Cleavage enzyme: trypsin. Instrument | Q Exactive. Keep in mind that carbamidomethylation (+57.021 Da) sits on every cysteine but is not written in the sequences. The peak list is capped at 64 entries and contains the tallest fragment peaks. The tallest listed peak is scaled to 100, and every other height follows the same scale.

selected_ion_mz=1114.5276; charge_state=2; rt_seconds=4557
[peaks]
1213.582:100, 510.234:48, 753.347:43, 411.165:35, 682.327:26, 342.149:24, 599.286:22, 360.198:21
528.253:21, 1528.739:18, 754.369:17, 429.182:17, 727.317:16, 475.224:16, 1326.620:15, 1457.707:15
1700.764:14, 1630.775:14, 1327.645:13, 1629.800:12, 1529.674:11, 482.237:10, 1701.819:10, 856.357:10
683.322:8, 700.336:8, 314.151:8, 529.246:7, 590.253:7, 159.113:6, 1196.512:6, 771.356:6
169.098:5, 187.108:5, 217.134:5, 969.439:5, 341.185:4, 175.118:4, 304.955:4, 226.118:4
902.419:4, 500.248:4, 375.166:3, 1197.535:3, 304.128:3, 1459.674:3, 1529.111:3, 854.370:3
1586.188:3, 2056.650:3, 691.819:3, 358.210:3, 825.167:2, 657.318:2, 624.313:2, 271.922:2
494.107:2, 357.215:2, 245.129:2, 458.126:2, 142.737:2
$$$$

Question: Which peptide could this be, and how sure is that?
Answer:
#1 [Gln->pyro-Glu]-QMVSVATAMIPFLEHDDANR | 99%

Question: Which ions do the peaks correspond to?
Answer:
int VS-CO	159.113
int VS-H2O	169.098
y1	175.118
int VS	187.108
int PF-CO	217.134
int PF	245.129
a3	314.151
b3	342.149
int VSVA	357.215
y3	360.198
b4-H2O	411.165
b4	429.182
y4	475.224
b5-H2O	510.234
b5	528.253
y5	590.253
b6	599.286
int PFLEH	624.313
b7-H2O	682.327
b7	700.336
y6	727.317
b8-H2O	753.347
b8	771.356
y7	856.357
b9	902.419
y8	969.439
y10-NH3	1196.512
y10	1213.582
y11	1326.620
y12	1457.707
y13	1528.739
y14	1629.800